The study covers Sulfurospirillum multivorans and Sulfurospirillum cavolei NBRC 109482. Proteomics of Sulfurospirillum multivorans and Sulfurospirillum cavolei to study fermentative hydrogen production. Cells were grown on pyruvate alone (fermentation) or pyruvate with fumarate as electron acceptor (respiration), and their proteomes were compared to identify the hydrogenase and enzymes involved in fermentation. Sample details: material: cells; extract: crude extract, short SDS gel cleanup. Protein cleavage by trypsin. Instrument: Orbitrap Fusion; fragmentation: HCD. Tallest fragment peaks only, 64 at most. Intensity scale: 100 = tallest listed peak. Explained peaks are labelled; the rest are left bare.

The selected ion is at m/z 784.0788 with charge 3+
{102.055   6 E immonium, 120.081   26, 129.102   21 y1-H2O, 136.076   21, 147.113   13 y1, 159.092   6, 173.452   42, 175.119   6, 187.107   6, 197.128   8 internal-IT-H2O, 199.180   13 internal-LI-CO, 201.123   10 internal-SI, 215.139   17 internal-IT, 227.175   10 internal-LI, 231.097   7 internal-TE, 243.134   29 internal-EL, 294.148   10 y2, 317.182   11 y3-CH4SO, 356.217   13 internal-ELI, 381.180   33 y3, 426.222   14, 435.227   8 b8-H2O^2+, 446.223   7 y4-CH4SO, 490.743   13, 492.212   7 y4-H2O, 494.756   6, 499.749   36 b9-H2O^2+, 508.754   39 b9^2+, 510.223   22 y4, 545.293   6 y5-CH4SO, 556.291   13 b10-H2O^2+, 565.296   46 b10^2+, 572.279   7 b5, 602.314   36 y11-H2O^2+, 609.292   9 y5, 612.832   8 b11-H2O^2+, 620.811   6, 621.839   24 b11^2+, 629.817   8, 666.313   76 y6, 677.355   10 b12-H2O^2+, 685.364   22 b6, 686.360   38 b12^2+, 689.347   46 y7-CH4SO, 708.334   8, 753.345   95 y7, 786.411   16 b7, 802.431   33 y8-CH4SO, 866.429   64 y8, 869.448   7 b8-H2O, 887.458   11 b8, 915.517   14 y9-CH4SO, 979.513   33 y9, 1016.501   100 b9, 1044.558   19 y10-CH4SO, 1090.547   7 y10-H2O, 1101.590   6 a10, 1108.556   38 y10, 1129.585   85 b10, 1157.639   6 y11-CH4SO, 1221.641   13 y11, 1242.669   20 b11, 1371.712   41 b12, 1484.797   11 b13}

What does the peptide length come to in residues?
Peptide length = 21 residues.

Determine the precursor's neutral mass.
By the relation M = (m/z − 1.00728) × 3, M is 2349.215 Da.

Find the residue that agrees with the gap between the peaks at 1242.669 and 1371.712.
Delta = 129.043; match: glutamate (E) (residue mass 129.043).

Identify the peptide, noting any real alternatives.
ARQESITTELIEIISGVESM(ox)K
Chance of being right: 0.99

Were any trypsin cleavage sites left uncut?
1, on the C-terminal side of R2.

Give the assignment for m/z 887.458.
The m/z 887.458 peak is b8, meaning the first 8 residues (ARQESITT), charge 1+.